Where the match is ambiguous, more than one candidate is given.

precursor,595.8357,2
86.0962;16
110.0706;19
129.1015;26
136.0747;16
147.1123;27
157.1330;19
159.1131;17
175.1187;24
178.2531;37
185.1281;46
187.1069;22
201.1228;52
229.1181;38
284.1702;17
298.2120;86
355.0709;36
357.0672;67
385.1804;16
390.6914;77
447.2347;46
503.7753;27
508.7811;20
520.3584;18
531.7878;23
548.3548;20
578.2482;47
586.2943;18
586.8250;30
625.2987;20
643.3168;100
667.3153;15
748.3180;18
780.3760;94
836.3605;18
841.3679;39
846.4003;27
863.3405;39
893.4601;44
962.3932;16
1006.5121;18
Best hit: ALLLHGSQSHK
Certainty: very strong
Runners-up: none in contention
PTMs: none
Calculated mass: 1189.6568 Da
Matched intensity: 55%
Cleavages seen: 7 of 10
Specificity: one end was not made by the enzyme
Peak assignments:
86.0962 → imm(L/I)
110.0706 → imm(H)
129.1015 → y1-H2O
147.1123 → y1
157.1330 → a2
185.1281 → b2
284.1702 → y2
298.2120 → b3
390.6914 → y7^2
447.2347 → y8^2
503.7753 → y9^2
520.3584 → a5
548.3548 → b5
586.2943 → y5
586.8250 → precursor-H2O^2
625.2987 → y6-H2O
643.3168 → y6
780.3760 → y7
893.4601 → y8

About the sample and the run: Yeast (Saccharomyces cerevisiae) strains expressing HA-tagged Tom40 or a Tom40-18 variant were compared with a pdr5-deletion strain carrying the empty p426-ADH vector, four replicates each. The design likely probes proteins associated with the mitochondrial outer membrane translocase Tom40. The sample: organism: Saccharomyces cerevisiae. The proteins had been digested by trypsin. Ions fragmented via HCD.